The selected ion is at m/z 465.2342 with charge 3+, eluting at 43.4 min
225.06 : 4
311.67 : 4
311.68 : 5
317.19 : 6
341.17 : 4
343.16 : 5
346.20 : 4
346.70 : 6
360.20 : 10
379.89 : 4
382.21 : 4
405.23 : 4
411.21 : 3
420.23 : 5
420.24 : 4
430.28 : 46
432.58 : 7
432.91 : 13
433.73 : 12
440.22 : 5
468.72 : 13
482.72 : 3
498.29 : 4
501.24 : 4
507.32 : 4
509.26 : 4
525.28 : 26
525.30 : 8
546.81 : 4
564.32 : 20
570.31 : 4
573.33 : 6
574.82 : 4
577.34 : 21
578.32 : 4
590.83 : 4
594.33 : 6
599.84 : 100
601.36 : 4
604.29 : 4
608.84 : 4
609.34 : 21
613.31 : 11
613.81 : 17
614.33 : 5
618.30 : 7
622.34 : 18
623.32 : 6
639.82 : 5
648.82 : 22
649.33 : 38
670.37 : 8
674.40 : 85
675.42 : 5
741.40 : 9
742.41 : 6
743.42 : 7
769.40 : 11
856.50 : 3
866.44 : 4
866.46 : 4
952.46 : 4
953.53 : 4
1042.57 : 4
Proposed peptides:
1) PADRLS[Phospho]PFLAAR [99%]
Formula: C59H97N18O19P; Theoretical neutral mass: 1392.6915 Da; Share of listed intensity explained: 51%; Cleavages seen: 7 of 11; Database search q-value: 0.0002; Protein: TBC1 domain family member 24 (TBC1D24, Q9ULP9); Taxon: Homo sapiens
Peaks accounted for: 311.67 is b6-H3PO4 2+, 317.19 is y3, 360.20 is b7-H3PO4 2+, 430.28 is y4, 432.58 is precursor-H3PO4 3+, 433.73 is b8-H3PO4 2+, 440.22 is b4, 482.72 is b8 2+, 564.32 is y10-H3PO4 2+, 577.34 is y5, 599.84 is y11-H3PO4 2+, 613.31 is y10 2+, 639.82 is y11-H2O 2+, 648.82 is y11 2+, 674.40 is y6, 743.42 is y7-H3PO4, 856.50 is y8-H3PO4

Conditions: Source organism: Homo sapiens. Digestion was done with trypsin. These spectra were measured on autoflex.